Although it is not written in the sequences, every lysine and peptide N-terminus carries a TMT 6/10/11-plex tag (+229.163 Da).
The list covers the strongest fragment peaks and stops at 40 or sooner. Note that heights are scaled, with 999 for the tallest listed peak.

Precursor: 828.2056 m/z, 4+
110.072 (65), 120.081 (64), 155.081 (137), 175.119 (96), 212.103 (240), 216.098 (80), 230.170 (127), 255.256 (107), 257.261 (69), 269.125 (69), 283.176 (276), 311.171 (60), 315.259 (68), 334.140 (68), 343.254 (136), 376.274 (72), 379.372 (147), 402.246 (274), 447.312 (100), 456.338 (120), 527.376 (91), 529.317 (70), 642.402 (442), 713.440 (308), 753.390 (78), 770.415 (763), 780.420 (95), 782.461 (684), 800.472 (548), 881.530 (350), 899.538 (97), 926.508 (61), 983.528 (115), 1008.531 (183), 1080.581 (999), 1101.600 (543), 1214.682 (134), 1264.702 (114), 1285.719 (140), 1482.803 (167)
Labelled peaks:
  120.081 F immonium
  155.081 internal-PG
  175.119 y1+
  212.103 internal-PGG
  216.098 internal-NT
  230.170 tag ion
  311.171 internal-PGGV
  315.259 a1+
  334.140 internal-AFD
  343.254 b1+
  402.246 y3+
  456.338 b2+
  527.376 b3+
  642.402 b4+
  713.440 b5+
  753.390 y7-NH3+
  770.415 y7+
  782.461 b6-H2O+
  800.472 b6+
  881.530 b7-H2O+
  899.538 b7+
  926.508 y9+
  983.528 y10+
  1080.581 y11+
  1101.600 b9+
  1214.682 b10+
  1264.702 y13+
  1285.719 b11+
  1482.803 b13-H2O+
Suggested sequence: IIADASVSDIANTAFDLVALPGGVPGVDNLR
How sure: 0.99
Calculated mass: 3308.7819 Da; Protein match: Protein DJ-1 B (KIW84_056706, A0A9D4X3Y5); Location: 97-127; Residues whose order the peaks leave open: S8-D9, N12-V18, A19-L20, G23-V24, P25-D28, N29-L30

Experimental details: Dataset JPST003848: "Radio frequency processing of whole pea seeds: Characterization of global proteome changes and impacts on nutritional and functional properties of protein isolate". The biological source of the sample is Lathyrus oleraceus subsp. oleraceus. Sample conditions: material: seed protein isolate. Digest: trypsin. Recorded on Q Exactive.